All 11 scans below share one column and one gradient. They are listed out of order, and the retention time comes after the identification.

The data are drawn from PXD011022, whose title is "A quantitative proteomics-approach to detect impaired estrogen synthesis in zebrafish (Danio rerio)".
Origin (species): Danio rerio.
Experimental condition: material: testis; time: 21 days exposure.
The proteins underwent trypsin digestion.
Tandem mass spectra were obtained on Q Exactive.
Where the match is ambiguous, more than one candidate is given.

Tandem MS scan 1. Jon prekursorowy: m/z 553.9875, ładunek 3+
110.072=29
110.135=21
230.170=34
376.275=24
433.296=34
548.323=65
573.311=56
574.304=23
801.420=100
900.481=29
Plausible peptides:
1. (tmt)-DVEVEVLVDGK(tmt) (99%)
Annotated peaks: tag ion 230.170, y1 376.275, y2 433.296, y3 548.323, b3 573.311, b5 801.420, b6 900.481
tR = 59.1 min

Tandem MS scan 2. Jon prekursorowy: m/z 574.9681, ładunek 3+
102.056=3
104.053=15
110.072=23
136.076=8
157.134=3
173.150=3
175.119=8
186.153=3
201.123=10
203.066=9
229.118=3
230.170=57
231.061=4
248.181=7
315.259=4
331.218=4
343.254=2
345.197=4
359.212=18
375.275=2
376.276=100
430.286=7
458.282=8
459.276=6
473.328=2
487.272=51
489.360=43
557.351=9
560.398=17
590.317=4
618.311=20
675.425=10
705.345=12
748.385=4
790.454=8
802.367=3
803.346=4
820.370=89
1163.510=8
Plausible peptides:
1. (tmt)-EQMSDIDDAIK(tmt) (99%)
Annotated peaks: imm. E 102.056, imm. M 104.053, internal DI-CO 201.123, internal SD 203.066, internal DI 229.118, tag ion 230.170, internal DD 231.061, a1 331.218, b1 359.212, y1 376.276, a2 459.276, b2 487.272, y2 489.360, y3 560.398, a3 590.317, b3 618.311, y4 675.425, b4 705.345, y5 790.454, b5-H2O 802.367, b5-NH3 803.346, b5 820.370, b8 1163.510
tR = 31.9 min

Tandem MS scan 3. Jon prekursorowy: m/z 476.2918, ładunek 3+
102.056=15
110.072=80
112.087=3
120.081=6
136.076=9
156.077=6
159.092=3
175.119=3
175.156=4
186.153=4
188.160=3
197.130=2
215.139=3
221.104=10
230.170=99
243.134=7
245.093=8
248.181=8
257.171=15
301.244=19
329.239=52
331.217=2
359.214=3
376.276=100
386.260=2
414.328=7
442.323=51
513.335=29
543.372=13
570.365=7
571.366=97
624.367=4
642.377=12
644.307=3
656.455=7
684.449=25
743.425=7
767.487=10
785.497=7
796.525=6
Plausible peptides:
1. (tmt)-VLELTEHK(tmt) (99%)
Annotated peaks: imm. E 102.056, imm. H 110.072, internal LT-H2O 197.130, internal LT 215.139, tag ion 230.170, internal LE 243.134, y2^2 257.171, a1 301.244, b1 329.239, y1 376.276, a2 414.328, b2 442.323, y2 513.335, a3 543.372, b3 571.366, y3-H2O 624.367, y3 642.377, a4 656.455, b4 684.449, y4 743.425, b5-H2O 767.487, b5 785.497
tR = 28.6 min

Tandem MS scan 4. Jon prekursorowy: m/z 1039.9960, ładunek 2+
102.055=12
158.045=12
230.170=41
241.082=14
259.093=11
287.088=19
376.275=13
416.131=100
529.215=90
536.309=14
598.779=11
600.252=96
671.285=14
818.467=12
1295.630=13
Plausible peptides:
1. (ac)-DEEIAALVVDNGSGMC(cam)K(tmt) (99%)
Annotated peaks: imm. E 102.055, b1 158.045, tag ion 230.170, a2 259.093, b2 287.088, y1 376.275, b3 416.131, b4 529.215, y2 536.309, y9^2 598.779, b5 600.252, b6 671.285, y10 1295.630
tR = 85.6 min

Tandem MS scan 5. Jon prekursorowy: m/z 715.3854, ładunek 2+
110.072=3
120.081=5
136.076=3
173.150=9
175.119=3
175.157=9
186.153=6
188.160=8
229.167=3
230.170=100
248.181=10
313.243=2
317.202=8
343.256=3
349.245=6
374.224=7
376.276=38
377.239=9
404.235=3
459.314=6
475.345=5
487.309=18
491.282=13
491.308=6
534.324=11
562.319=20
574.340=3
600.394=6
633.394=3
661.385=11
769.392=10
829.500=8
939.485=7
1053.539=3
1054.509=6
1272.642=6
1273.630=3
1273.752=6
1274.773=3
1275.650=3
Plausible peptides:
1. (tmt)-FNAVYDDK(tmt) (99%)
Annotated peaks: imm. F 120.081, imm. Y 136.076, tag ion 230.170, a1 349.245, y1 376.276, b1 377.239, b2 491.282, y2 491.308, a3 534.324, b3 562.319, a4 633.394, b4 661.385, y4 769.392, b6 939.485, y7 1053.539, b7 1054.509
tR = 30.1 min

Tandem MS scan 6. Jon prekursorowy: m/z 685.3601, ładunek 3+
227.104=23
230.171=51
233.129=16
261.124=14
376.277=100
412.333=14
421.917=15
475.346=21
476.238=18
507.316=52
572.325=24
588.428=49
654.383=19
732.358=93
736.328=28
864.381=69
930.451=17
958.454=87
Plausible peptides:
1. (tmt)-NLDC(cam)PELISEFMK(tmt) (99%)
Annotated peaks: internal PE 227.104, tag ion 230.171, y1 376.277, y2 507.316, b3 572.325, y3 654.383, b4 732.358, a6 930.451, b6 958.454
tR = 97.2 min

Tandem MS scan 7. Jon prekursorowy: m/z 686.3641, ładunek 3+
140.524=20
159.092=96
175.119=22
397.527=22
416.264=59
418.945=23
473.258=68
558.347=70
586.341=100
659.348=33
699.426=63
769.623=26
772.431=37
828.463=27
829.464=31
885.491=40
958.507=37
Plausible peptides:
1. (tmt)-GEGLLEGVDWLQDQIR (99%)
Annotated peaks: imm. W 159.092, y1 175.119, y3 416.264, b3 473.258, a4 558.347, b4 586.341, y5 659.348, b5 699.426, y6 772.431, b6 828.463, b7 885.491, y7 958.507
tR = 110.7 min

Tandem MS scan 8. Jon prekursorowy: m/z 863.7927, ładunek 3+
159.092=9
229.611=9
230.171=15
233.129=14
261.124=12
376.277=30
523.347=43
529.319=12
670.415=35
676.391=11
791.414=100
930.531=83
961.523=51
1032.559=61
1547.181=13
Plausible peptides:
1. (tmt)-GIEFDAVAVNEEGVPYFFK(tmt) (99%)
Annotated peaks: tag ion 230.171, internal PY-CO 233.129, internal PY 261.124, y1 376.277, y2 523.347, b3 529.319, y3 670.415, b4 676.391, b5 791.414, y5 930.531, b7 961.523, b8 1032.559
tR = 112.0 min

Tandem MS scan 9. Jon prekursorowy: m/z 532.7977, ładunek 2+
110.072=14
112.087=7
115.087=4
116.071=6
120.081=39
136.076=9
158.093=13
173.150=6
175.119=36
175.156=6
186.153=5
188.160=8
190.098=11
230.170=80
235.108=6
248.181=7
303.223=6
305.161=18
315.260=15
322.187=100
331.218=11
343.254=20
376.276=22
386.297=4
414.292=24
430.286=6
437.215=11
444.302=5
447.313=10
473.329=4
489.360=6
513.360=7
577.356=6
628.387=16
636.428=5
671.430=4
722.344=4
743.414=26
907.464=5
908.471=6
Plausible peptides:
1. (tmt)-LAVDDFR (99%)
Annotated peaks: imm. R-NH3 112.087, imm. F 120.081, y1-NH3 158.093, y1 175.119, tag ion 230.170, y2-NH3 305.161, a1 315.260, y2 322.187, b1 343.254, a2 386.297, b2 414.292, y3 437.215, b3 513.360, b4 628.387, y6 722.344, b5 743.414
tR = 32.5 min

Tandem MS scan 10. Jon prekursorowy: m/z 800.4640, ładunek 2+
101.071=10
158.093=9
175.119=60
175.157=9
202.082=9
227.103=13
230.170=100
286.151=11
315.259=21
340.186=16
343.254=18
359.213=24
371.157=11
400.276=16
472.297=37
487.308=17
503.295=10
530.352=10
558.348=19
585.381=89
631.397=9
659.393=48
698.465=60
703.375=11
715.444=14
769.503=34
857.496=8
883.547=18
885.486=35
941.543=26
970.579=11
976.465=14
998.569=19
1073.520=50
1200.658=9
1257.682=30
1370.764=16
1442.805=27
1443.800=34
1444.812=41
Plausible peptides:
1. (tmt)-LGSATPELVSLQR (99%)
Annotated peaks: imm. Q 101.071, y1-NH3 158.093, y1 175.119, tag ion 230.170, y2-NH3 286.151, a1 315.259, internal PEL 340.186, b1 343.254, b2 400.276, b3 487.308, y4 503.295, a4 530.352, b4 558.348, a5 631.397, b5 659.393, y6 715.444, a7 857.496, b7 885.486, y8 941.543, b8 998.569, y11 1200.658, y12 1257.682
Apparently also in the isolation window: (tmt)-ELLIANSQEVPSGESNIVDR, 3+, precursor 800.42. Ions: b2 472.297, b3 585.381, b4 698.465, y6 703.375, b5 769.503, b6 883.547, b7 970.579, y9 976.465, y10 1073.520
tR = 42.4 min

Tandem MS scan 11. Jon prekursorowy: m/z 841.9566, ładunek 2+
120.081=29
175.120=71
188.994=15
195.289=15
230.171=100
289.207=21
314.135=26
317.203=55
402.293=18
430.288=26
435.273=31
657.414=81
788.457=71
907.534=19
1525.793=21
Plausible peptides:
1. (tmt)-SLLNMFPTDFLR (99%)
Annotated peaks: imm. F 120.081, y1 175.120, tag ion 230.171, a1 289.207, internal PTD 314.135, b1 317.203, a2 402.293, b2 430.288, y3 435.273, b4 657.414, b5 788.457
tR = 119.4 min